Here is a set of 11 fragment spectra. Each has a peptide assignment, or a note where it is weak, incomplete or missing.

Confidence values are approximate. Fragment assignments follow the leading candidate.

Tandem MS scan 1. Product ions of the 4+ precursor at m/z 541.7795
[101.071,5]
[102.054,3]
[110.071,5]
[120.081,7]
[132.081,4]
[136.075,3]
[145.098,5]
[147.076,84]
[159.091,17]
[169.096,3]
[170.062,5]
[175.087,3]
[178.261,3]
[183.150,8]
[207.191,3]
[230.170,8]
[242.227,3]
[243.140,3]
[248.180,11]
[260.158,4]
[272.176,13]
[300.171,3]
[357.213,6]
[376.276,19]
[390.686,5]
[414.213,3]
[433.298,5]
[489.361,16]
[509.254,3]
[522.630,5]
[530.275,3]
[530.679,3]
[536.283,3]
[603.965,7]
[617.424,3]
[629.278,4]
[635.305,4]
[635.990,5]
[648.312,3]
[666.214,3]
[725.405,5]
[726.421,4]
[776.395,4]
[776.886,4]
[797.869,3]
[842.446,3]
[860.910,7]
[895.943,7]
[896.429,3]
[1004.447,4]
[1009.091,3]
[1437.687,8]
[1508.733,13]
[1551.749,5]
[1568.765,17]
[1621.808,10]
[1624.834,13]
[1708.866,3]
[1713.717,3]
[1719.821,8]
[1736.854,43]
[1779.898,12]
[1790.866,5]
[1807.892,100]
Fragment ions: 101.071 is Imm-Q | 110.071 is Imm-H | 136.075 is Imm-Y | 147.076 is y1 | 159.091 is Imm-W | 169.096 is internal AP | 230.170 is cleaved tag | 260.158 is y2 | 357.213 is y3 | 895.943 is b14-NH3 2+ | 1551.749 is b11-NH3 | 1568.765 is b11 | 1708.866 is a13 | 1719.821 is b13-NH3 | 1736.854 is b13 | 1779.898 is a14 | 1790.866 is b14-NH3 | 1807.892 is b14
Top candidate: (+229.16)-WLNVHYHC(+71.04)SGAPAAPLQ
Confidence in the match: 80%

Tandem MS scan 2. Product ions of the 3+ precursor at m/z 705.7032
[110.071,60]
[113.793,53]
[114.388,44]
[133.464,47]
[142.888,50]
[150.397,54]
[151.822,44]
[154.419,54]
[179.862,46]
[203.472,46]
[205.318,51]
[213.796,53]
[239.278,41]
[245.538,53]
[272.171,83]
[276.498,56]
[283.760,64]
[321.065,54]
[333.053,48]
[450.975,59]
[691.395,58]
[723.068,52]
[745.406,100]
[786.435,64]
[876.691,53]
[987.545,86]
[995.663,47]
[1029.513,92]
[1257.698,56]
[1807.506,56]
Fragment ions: 272.171 is y2 | 745.406 is y6 | 786.435 is b5 | 987.545 is y8 | 1029.513 is b8
Top candidate: (+229.16)-EQAVEGGEVELSC(+71.04)LVPR
Confidence in the match: 90%
Formula: C87[13C]4H152N23[15N]O31S
Calculated monoisotopic mass: 2114.0881 Da
Mass error: -0.1 ppm
Backbone bonds with an ion: 5 of 16
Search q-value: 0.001

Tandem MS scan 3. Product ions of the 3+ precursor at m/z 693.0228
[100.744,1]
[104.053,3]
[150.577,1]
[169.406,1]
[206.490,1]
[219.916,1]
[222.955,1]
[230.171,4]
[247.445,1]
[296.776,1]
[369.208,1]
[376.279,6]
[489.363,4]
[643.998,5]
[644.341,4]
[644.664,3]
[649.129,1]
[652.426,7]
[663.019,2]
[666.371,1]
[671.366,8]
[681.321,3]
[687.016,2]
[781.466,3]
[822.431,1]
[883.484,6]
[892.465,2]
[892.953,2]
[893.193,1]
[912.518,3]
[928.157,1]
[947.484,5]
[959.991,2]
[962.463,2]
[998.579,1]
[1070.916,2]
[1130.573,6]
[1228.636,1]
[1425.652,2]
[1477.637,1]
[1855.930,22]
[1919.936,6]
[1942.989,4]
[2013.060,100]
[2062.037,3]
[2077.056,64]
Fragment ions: 104.053 is Imm-M | 230.171 is cleaved tag | 376.279 is y1 | 489.363 is y2 | 652.426 is y3 | 687.016 is parent-H2O 3+ | 781.466 is y4 | 822.431 is y11 2+ | 883.484 is b6-CH4SO | 912.518 is y5 | 947.484 is b6 | 1130.573 is y7 | 1425.652 is b10 | 2077.056 is parent
Top candidate: (+229.16)-GM(+15.99)LREDSMMEYLK(+229.16)
Confidence in the match: 90%
Formula: C83[13C]8H151N19[15N]2O27S3
Calculated monoisotopic mass: 2076.0460 Da
Mass error: +0.3 ppm
Backbone bonds with an ion: 7 of 12
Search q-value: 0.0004

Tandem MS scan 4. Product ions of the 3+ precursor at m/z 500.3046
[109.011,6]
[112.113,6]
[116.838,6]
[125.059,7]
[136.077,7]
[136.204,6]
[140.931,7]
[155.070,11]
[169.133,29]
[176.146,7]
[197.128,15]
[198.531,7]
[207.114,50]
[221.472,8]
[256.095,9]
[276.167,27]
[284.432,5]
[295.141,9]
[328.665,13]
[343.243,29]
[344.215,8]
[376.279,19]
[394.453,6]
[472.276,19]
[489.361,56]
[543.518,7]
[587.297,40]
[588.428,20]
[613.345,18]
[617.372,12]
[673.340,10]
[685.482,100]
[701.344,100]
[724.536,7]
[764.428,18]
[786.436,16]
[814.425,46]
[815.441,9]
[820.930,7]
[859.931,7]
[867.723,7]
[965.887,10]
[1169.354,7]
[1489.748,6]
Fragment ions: 169.133 is internal PV-CO | 197.128 is internal PV | 343.243 is y4 2+ | 344.215 is b2 | 376.279 is y1 | 472.276 is b3 | 489.361 is y2 | 587.297 is b4 | 588.428 is y3 | 685.482 is y4 | 701.344 is b5 | 786.436 is a6 | 814.425 is b6
Top candidate: (+229.16)-GGQDNIPVLK(+229.16)
Confidence in the match: 99%
Formula: C61[13C]8H117N15[15N]2O19
Calculated monoisotopic mass: 1497.8921 Da
Mass error: -0.1 ppm
Backbone bonds with an ion: 8 of 9
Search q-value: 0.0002

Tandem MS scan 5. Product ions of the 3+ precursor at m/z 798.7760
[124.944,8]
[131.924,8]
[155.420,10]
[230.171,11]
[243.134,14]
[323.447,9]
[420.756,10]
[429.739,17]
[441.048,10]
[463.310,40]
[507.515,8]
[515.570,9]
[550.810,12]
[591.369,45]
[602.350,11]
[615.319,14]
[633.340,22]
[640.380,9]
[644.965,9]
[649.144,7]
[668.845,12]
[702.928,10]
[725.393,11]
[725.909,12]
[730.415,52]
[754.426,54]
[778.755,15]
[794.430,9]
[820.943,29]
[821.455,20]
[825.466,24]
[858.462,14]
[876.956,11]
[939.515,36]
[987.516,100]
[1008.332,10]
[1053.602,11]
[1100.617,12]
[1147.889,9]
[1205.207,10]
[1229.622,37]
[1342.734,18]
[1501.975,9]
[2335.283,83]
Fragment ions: 230.171 is cleaved tag | 243.134 is internal EL | 463.310 is y2 | 591.369 is y3 | 602.350 is b3 | 730.415 is b4 | 754.426 is y4 | 825.466 is y5 | 858.462 is b5 | 939.515 is y6 | 987.516 is b6 | 1100.617 is b7 | 1229.622 is b8 | 1342.734 is b9
Top candidate: (+229.16)-MQLQQELELLNAYQSK(+229.16)
Confidence in the match: 99%
Formula: C100[13C]8H178N24[15N]2O32S
Calculated monoisotopic mass: 2393.3030 Da
Mass error: +1.3 ppm
Backbone bonds with an ion: 12 of 15
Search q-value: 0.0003

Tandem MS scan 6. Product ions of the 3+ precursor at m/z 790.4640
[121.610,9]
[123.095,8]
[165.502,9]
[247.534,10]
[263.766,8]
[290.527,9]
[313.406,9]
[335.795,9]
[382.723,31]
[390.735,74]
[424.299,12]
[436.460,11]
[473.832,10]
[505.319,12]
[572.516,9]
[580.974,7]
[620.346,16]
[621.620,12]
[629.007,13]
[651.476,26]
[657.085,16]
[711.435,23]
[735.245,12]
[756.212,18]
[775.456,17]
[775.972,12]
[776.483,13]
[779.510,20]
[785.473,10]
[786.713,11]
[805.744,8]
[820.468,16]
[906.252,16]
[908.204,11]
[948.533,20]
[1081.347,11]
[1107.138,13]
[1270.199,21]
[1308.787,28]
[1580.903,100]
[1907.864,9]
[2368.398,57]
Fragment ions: 424.299 is b3 2+ | 473.832 is b4 2+ | 505.319 is y2 | 620.346 is y3 | 711.435 is b8 2+ | 775.456 is b9 2+ | 820.468 is y5 | 948.533 is y6 | 1308.787 is b7
Top candidate: (+229.16)-K(+229.16)LFVSC(+71.04)TIQSIDEK(+229.16)
Confidence in the match: 99%
Formula: C98[13C]12H184N21[15N]3O30S
Calculated monoisotopic mass: 2368.3645 Da
Mass error: +2.4 ppm
Backbone bonds with an ion: 7 of 13
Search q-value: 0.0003

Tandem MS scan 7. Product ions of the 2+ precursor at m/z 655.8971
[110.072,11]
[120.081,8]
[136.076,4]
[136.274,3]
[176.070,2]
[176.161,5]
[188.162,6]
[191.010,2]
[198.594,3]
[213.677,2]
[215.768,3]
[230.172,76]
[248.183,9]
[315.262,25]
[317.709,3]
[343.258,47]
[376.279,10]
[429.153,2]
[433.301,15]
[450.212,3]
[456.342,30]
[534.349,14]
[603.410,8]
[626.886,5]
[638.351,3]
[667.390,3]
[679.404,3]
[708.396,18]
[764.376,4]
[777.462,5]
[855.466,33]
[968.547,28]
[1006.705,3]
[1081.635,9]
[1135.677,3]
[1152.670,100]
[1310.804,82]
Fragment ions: 120.081 is Imm-F | 230.172 is cleaved tag | 315.262 is a1 | 343.258 is b1 | 376.279 is y1 | 433.301 is y2 | 456.342 is b2 | 534.349 is y3 | 603.410 is b3 | 708.396 is y4 | 777.462 is b4 | 855.466 is y5 | 968.547 is y6 | 1310.804 is parent
Top candidate: (+229.16)-LLFC(+71.04)TGK(+229.16)
Confidence in the match: 50%
Alternatives: (+229.16)-LIFC(+71.04)TGK(+229.16) (50%)

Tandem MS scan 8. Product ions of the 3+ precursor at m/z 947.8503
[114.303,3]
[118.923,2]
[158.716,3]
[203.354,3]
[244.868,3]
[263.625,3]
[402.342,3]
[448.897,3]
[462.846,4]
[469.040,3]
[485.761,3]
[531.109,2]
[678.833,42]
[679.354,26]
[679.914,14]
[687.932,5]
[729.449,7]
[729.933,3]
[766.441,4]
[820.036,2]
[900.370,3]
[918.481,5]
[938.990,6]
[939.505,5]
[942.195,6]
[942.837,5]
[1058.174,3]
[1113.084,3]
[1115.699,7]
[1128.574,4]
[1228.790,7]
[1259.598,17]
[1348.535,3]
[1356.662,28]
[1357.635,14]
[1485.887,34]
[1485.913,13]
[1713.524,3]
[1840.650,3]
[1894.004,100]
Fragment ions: 678.833 is y13 2+ | 918.481 is y9 | 1115.699 is b5 | 1228.790 is b6 | 1259.598 is y12 | 1356.662 is y13 | 1485.887 is b8
Top candidate: (+229.16)-K(+229.16)QIWTLEQPPDEAGSAAVC(+71.04)LR
Confidence in the match: 90%
Formula: C120[13C]8H207N31[15N]2O37S
Calculated monoisotopic mass: 2840.5260 Da
Mass error: +1.1 ppm
Backbone bonds with an ion: 5 of 20
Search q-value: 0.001

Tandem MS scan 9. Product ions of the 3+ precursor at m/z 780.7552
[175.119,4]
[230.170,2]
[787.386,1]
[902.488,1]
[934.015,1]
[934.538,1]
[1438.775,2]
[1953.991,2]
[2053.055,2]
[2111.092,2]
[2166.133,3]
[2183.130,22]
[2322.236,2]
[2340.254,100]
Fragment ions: 175.119 is y1 | 230.170 is cleaved tag | 787.386 is b6 | 902.488 is y8 | 934.015 is y15 2+ | 1438.775 is b9 | 1953.991 is b14 | 2053.055 is b15 | 2166.133 is b16 | 2340.254 is parent
Top candidate: (+229.16)-DEGANAFFK(+229.16)GAWSNVLR
Confidence in the match: 90%
Formula: C101[13C]8H164N26[15N]2O29
Calculated monoisotopic mass: 2339.2428 Da
Mass error: +0.4 ppm
Backbone bonds with an ion: 6 of 16
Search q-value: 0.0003

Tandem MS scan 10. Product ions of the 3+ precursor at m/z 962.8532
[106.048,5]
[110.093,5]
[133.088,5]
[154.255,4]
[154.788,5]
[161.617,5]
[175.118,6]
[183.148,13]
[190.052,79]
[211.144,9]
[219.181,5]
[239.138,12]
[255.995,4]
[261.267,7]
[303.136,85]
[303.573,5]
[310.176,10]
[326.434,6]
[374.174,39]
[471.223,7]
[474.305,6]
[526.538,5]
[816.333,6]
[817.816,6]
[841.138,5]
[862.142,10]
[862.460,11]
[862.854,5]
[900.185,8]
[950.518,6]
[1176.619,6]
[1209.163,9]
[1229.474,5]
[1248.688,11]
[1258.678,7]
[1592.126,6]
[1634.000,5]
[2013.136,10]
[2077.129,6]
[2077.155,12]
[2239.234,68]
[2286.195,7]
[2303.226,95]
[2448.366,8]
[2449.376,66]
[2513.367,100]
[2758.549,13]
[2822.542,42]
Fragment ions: 175.118 is y1 | 183.148 is internal PI-CO | 190.052 is b1 | 211.144 is internal PI | 239.138 is b2-CH4SO | 303.136 is b2 | 310.176 is b3-CH4SO | 374.174 is b3 | 471.223 is b4 | 862.142 is y20 3+ | 2013.136 is y15-CH4SO | 2077.155 is y15 | 2239.234 is y17-CH4SO | 2286.195 is y17-NH3 | 2303.226 is y17 | 2449.376 is y19-CH4SO | 2513.367 is y19
Top candidate: (+42.01)-M(+15.99)LAPIPEPK(+229.16)PGDLIEIFRPM(+15.99)YR
Confidence in the match: 90%
Formula: C130[13C]4H213N30[15N]O35S2
Calculated monoisotopic mass: 2885.5386 Da
Mass error: -0.3 ppm
Backbone bonds with an ion: 7 of 21
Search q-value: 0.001

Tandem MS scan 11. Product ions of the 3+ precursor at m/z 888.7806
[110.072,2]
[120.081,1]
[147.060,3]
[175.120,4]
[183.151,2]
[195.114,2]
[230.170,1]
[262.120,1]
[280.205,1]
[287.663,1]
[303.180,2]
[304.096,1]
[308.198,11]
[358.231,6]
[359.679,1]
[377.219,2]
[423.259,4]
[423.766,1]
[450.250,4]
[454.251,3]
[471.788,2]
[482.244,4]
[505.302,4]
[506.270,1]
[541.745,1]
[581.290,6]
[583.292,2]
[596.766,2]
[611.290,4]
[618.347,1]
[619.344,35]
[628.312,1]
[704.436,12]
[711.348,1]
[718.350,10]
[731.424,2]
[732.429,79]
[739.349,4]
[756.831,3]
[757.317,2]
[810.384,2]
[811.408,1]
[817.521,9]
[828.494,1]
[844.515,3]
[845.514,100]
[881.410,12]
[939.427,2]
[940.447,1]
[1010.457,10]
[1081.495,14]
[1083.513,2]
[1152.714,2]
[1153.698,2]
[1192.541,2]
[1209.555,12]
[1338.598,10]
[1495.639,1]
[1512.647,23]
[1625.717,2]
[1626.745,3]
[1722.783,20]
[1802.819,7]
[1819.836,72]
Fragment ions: 110.072 is Imm-H | 120.081 is Imm-F | 175.120 is y1 | 195.114 is internal PP | 230.170 is cleaved tag | 262.120 is internal FN | 303.180 is y2 | 304.096 is internal C(+71.04)E | 308.198 is internal IPP | 358.231 is b1 | 359.679 is y5 2+ | 450.250 is y3 | 482.244 is internal PPIC(+71.04) | 505.302 is b2 | 581.290 is y4 | 596.766 is y9-NH3 2+ | 611.290 is internal PPIC(+71.04)E | 619.344 is b3 | 704.436 is a4 | 718.350 is y5 | 732.429 is b4 | 739.349 is internal PPIC(+71.04)EQ | 756.831 is y11 2+ | 817.521 is a5 | 828.494 is b5-NH3 | 845.514 is b5 | 881.410 is y6 | 1010.457 is y7 | 1081.495 is y8 | 1152.714 is b8 | 1209.555 is y9 | 1338.598 is y10 | 1512.647 is y11 | 1625.717 is y12 | 1722.783 is y13 | 1802.819 is y14-NH3 | 1819.836 is y14
Top candidate: (+229.16)-QFNLIPPIC(+71.04)EQAEYHMFQR
Confidence in the match: 99%
Formula: C118[13C]4H183N30[15N]O32S2
Calculated monoisotopic mass: 2663.3191 Da
Mass error: +0.3 ppm
Backbone bonds with an ion: 18 of 18
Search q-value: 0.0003

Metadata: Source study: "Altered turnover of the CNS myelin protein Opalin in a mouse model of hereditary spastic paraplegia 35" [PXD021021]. Source organism: Mus musculus. Protease for the digest: trypsin. The data come from LTQ Orbitrap Velos. Peaks come from MaxQuant's processed lists, in which most multiply charged fragments are given as 1+.